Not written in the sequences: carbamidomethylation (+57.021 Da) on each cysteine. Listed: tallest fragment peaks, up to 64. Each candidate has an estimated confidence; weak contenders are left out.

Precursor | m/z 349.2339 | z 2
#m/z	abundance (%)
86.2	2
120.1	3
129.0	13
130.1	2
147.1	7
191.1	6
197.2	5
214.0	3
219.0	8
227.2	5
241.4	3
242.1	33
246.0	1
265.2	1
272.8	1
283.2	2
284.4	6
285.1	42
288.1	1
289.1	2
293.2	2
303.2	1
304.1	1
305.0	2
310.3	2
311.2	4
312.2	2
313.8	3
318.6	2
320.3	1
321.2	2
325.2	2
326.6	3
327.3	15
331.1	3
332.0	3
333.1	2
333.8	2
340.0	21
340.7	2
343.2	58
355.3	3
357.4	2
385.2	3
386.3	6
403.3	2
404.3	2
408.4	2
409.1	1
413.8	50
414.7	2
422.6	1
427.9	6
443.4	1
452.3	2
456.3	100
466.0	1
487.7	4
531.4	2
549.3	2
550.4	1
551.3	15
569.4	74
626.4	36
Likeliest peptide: AGILPVK
P(correct): 0.99
Calculated monoisotopic mass: 696.4534 Da
Bonds covered: 6 of 6
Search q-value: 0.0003
From protein: Uncharacterized isomerase YfhB (yfhB, O31570)
Protein positions: 102-108
Organism: Bacillus subtilis
Residues the ladder does not order: none
Explained peaks: 147.1 y1, 343.2 y3, 456.3 y4, 569.4 y5, 285.1 y5^2, 626.4 y6, 129.0 b2, 242.1 b3, 355.3 b4, 452.3 b5, 551.3 b6, 340.0 prec-H2O^2

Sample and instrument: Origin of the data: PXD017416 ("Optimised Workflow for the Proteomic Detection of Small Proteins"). The sample derives from Bacillus subtilis subsp. subtilis str. 168. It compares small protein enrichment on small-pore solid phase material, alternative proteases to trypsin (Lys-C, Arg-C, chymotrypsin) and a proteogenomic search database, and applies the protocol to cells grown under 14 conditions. Sample conditions: strain: 168 trp+; material: cells; extract: trypsin digest; method: LTQ Orbitrap Elite, CID. The protein sample was treated with trypsin for digestion. Dissociation method: CID. MS2 resolution: low (0.5 m/z tolerance).